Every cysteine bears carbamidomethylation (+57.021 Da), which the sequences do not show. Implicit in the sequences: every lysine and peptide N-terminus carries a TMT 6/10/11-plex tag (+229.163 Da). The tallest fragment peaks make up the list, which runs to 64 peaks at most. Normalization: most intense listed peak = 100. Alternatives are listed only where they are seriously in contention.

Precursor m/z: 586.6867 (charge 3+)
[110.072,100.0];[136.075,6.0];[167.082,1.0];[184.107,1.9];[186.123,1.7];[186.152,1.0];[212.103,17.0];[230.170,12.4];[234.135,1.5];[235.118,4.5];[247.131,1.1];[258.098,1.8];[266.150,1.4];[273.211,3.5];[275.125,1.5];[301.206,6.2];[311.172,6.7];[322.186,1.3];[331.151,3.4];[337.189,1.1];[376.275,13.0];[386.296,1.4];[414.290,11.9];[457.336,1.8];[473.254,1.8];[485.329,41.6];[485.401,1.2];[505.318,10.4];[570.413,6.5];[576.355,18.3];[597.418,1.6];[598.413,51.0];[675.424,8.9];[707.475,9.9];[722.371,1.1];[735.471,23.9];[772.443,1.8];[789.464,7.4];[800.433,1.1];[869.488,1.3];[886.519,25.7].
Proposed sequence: AIAIHHPNVAEK 99%
Mods: only the fixed ones; Molecular formula: C74[13C]8H134N20[15N]2O20; Monoisotopic mass: 1757.0354 Da; Share of listed intensity explained: 94%; Precursor neutral mass: 1757.038 Da; Order not fixed by the main ion series: none
Annotation:
110.072  imm. H
184.107  internal PN-CO
212.103  internal PN
230.170  cleaved tag
235.118  internal HP
247.131  internal HH-CO
273.211  a1
275.125  internal HH
301.206  b1
311.172  internal PNV
322.186  internal AIH
376.275  y1
386.296  a2
414.290  b2
457.336  a3
485.329  b3
505.318  y2
570.413  a4
576.355  y3
598.413  b4
675.424  y4
707.475  a5
735.471  b5
772.443  y5-NH3
789.464  y5
869.488  y6-NH3
886.519  y6

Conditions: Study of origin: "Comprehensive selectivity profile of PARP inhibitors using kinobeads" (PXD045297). Species of origin: Homo sapiens. Recorded for this sample: material: lysate mix of HEK293, K-562, HepG2 cells and placenta; method: kinobeads pull-down, TMT labelled. The peptides result from digestion with trypsin.